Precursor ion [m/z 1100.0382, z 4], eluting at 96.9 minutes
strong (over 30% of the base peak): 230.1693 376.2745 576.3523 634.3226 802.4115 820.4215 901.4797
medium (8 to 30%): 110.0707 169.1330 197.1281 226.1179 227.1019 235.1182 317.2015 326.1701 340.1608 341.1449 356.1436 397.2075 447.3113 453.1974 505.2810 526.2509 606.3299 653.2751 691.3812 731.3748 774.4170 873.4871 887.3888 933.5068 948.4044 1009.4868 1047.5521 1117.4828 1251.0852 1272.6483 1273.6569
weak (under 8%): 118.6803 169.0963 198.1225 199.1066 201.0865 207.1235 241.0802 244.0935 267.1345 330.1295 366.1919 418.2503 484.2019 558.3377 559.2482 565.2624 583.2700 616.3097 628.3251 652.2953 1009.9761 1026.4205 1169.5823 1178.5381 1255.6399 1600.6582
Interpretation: (+229.16)-STSEPAVPPEEAEPHTEPEEQVPVEAEPQNIEDEAK(+229.16)
Match probability: 90%
Chemical formula: C183[13C]8H296N44[15N]2O72 | Monoisotopic mass: 4396.1124 Da | Precursor mass error: +2.6 ppm | Bond coverage: 17 of 35 | Protein: Aspartyl/asparaginyl beta-hydroxylase (ASPH, Q12797) | Residues: 113-148 | Protein's organism: Homo sapiens | Residues the ladder does not order: P8-E17, P18-Q21, V22-E27, P28-Q29
Fragment annotation: y1 376.2745; y2 447.3113; y3 576.3523; y4 691.3812; y5 820.4215; y6 933.5068; y7 1047.5521; y9 1272.6483; b1 317.2015; b2 418.2503; b3 505.2810; b4 634.3226; b5 731.3748; b6 802.4115; b7 901.4797; b17^2+ 1009.4868; b21^2+ 1251.0852; y3-H2O 558.3377; y9-NH3 1255.6399; y9-NH3^2+ 628.3251; b4-H2O 616.3097; a4 606.3299; a6 774.4170; a7 873.4871; internal PA 169.0963; internal VP-CO 169.1330; internal VP 197.1281; internal PQ-CO 198.1225; internal EP-CO 199.1066; internal EA 201.0865; internal PH-CO 207.1235; internal PQ 226.1179; internal EP 227.1019; internal PH 235.1182; internal PVE 326.1701; internal EEA 330.1295; internal PQN 340.1608; internal PEE 356.1436; internal EPAV 397.2075; internal PPEE 453.1974; internal PEEQ 484.2019; internal PVEAE 526.2509; internal PEEQV 583.2700; internal PPEEAE 653.2751; immonium H 110.0707; whole tag 230.1693; y9 isotope 1273.6569

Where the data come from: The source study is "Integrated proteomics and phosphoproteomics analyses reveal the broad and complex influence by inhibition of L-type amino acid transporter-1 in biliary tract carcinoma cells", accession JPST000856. Biological source: Homo sapiens. Recorded for this sample: strain: HuCCT1; material: biliary tract cancer cells; extract: whole proteome. The enzyme used for digestion was trypsin. Mass spectrometer used: Q Exactive.